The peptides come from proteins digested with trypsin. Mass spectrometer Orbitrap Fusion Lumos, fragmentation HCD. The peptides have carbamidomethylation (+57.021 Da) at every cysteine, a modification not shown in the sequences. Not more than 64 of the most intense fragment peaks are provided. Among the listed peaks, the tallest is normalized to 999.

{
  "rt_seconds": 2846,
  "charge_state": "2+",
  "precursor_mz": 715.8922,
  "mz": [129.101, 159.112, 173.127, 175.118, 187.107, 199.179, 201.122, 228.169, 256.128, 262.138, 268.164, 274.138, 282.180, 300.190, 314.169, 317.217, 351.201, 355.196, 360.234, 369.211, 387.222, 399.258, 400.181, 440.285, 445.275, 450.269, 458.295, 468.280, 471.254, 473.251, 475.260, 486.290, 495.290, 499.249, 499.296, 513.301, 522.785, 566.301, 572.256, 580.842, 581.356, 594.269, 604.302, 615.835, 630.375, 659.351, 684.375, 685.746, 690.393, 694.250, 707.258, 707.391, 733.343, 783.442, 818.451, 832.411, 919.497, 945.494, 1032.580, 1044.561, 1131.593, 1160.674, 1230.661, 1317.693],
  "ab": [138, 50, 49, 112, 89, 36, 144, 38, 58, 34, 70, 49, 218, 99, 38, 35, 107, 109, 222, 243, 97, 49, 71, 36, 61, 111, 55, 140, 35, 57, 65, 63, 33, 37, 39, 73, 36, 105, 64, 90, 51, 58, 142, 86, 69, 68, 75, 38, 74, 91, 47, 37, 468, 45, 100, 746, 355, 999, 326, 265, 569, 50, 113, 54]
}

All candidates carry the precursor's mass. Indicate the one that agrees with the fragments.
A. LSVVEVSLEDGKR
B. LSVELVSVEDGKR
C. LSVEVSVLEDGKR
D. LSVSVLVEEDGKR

D
Matching the b and y ions to the spectrum gives 13 for A, 12 for B, 12 for C and 20 for D.

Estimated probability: 99%
Fragment matches: y1 = 175.118; y3 = 360.234; y4 = 475.260; y5 = 604.302; y6 = 733.343; y7 = 832.411; y8 = 945.494; y8++ = 473.251; y9 = 1044.561; y9++ = 522.785; y10 = 1131.593; y10++ = 566.301; y11 = 1230.661; y11++ = 615.835; y12 = 1317.693; y12++ = 659.351; b2 = 201.122; b3 = 300.190; b4 = 387.222; b5 = 486.290; b3-H2O = 282.180; b4-H2O = 369.211; b5-H2O = 468.280; a2 = 173.127; a5 = 458.295; SV-CO internal = 159.112; SV internal = 187.107; SVS-H2O internal = 256.128; SVS internal = 274.138; VSVL internal = 399.258